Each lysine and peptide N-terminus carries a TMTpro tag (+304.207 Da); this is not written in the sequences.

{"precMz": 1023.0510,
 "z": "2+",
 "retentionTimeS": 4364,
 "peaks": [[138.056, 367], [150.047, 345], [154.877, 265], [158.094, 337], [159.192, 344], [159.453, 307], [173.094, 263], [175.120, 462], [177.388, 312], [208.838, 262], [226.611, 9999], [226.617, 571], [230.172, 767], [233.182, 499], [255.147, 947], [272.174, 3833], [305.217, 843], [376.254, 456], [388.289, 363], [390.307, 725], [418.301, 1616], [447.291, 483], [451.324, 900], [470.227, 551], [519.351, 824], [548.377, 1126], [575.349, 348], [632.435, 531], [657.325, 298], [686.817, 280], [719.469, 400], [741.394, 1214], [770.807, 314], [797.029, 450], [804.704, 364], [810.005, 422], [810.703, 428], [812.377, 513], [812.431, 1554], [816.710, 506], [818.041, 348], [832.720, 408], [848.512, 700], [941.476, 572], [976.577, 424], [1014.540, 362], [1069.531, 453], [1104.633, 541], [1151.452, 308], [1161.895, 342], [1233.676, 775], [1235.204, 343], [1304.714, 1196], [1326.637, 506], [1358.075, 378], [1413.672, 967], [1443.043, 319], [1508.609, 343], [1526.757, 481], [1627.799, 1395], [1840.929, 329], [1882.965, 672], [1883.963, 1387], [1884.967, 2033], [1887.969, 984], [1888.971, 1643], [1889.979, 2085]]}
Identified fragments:
y_1+	175.120
y_2+	272.174
y_7+	741.394
y_8+	812.431
y_9+	941.476
y_10+	1069.531
y_12+	1326.637
y_13+	1413.672
y_14+	1526.757
y_15+	1627.799
b_1+	418.301
b_2+	519.351
b_3+	632.435
b_4+	719.469
b_5+	848.512
b_6+	976.577
b_7+	1104.633
b_8+	1233.676
b_9+	1304.714
y_1-NH3+	158.094
y_2-NH3+	255.147
a_1+	390.307
precursor-NH3++	1014.540
PATAE internal	470.227
cleaved tag	305.217
Leading candidate: LTLSEQQEAPATAEPR - 0.99
Modifications: only the fixed ones | Molecular formula: C81[13C]7H146N22[15N]2O31 | Calculated monoisotopic mass: 2044.0761 Da | Precursor mass error: +5.5 ppm | Explained intensity: 40% | Cleavages seen: 11 of 15 | Protein's organism: Mus musculus

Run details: Organism of origin: Mus musculus. Sample details: run type: fraction series; material: neocortex; fraction: basic pH fraction 54. Digestion of the proteins employed trypsin. Measured on Orbitrap Exploris 480 (HCD).